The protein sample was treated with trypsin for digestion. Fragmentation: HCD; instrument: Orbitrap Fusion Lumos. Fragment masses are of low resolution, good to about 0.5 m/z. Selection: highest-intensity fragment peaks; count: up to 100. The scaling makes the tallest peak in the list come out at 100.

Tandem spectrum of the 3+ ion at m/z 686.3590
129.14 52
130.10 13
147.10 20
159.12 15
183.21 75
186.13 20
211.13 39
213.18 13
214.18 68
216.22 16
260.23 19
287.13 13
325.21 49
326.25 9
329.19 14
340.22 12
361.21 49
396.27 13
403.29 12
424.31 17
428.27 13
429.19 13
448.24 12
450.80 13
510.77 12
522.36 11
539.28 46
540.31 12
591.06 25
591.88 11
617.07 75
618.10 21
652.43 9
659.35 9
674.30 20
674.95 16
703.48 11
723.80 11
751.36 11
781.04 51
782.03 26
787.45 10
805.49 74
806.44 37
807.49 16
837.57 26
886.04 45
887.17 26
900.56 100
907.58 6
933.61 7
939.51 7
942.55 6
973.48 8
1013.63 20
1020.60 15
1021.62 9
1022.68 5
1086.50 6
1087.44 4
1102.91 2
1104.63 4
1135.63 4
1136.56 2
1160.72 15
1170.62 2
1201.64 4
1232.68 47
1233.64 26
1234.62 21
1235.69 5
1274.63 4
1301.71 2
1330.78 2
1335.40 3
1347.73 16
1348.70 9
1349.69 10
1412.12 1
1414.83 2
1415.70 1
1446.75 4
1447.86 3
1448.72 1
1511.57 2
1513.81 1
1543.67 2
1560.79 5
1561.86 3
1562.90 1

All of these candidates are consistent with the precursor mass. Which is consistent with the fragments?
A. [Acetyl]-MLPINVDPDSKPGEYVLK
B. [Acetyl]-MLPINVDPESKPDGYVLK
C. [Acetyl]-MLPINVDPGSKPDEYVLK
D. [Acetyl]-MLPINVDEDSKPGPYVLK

Selected: A, [Acetyl]-MLPINVDPDSKPGEYVLK.

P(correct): 0.99
Annotated peaks: 617.07 is y11++; 805.49 is y7; 129.14 is y1-H2O; 781.04 is y14++; 1232.68 is y11; 886.04 is y16++; 806.44 is y7 iso1; 837.57 is y15++; 1233.64 is y11 iso1; 591.06 is y16+++; 674.30 is y12++; 147.10 is y1; 260.23 is y2; 1347.73 is y12; 1020.60 is y9; 287.13 is b2; 403.29 is y7++; 522.36 is y4; 723.80 is y13++; 787.45 is y7-H2O; 1349.69 is b12; 1348.70 is y12 iso1; 1021.62 is y9 iso1; 933.61 is y8; 942.55 is y17++; 1560.79 is y14; 1135.63 is y10; 1446.75 is y13; 1561.86 is y14 iso1; 1447.86 is y13 iso1; 1136.56 is y10 iso1